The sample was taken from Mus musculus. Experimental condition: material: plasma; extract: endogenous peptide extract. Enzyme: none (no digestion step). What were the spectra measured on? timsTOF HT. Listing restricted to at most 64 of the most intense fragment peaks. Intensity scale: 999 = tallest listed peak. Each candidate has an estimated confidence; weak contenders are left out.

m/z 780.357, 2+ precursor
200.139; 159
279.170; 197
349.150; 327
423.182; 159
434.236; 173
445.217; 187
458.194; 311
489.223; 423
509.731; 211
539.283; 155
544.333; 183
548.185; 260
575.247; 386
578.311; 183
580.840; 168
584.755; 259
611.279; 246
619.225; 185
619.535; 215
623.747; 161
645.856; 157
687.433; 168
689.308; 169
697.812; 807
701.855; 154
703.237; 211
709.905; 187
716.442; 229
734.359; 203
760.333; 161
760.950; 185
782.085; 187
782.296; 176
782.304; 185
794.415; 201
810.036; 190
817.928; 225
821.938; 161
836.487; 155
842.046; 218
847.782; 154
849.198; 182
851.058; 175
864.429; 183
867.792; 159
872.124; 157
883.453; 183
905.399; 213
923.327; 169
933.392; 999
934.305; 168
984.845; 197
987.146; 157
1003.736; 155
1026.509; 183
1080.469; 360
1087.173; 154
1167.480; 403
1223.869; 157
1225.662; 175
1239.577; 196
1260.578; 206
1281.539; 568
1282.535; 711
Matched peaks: {"279.17": "y2", "548.19": "b4", "619.23": "b5", "933.39": "b8", "1080.47": "b9", "1167.48": "b10", "1281.54": "b11", "697.81": "b12²⁺", "458.19": "b8-H2O²⁺", "575.25": "b10-H2O²⁺", "689.31": "b12-NH3²⁺", "905.40": "a8", "349.15": "internal FSN", "1282.54": "b11 isotope"}
Plausible peptides:
- [Acetyl]-MMDQARSAFSNLF | 99%
Mods: acetylation on the N-terminus
Matched intensity: 39%
Bond coverage: 7 of 12
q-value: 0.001
Precursor neutral mass: 1558.699 Da
Stretches of unproven order: M1-Q4, R6-A8